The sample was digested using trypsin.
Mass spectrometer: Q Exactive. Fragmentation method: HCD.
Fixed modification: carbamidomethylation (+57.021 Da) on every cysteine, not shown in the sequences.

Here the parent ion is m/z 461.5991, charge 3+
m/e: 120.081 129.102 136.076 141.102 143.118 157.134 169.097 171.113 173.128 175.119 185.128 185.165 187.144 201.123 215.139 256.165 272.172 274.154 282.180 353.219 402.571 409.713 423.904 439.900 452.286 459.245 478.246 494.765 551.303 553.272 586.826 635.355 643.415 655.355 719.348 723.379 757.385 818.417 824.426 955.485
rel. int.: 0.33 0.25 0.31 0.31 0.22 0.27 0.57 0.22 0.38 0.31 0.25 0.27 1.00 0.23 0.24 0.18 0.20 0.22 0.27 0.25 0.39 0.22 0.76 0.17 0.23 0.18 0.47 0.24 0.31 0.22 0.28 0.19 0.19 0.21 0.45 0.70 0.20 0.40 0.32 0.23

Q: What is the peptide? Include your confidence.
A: IPALAVVGDM(ox)KPR [near certain, 99%]

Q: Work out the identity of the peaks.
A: 175.119 y1; 272.172 y2; 274.154 y4^2+; 719.348 y6; 818.417 y7; 409.713 y7^2+; 459.245 y8^2+; 494.765 y9^2+; 551.303 y10^2+; 586.826 y11^2+; 635.355 y12^2+; 423.904 y12^3+; 282.180 b3; 655.355 y6-CH4SO; 256.165 internal-ALA; 353.219 internal-PALA; 452.286 internal-PALAV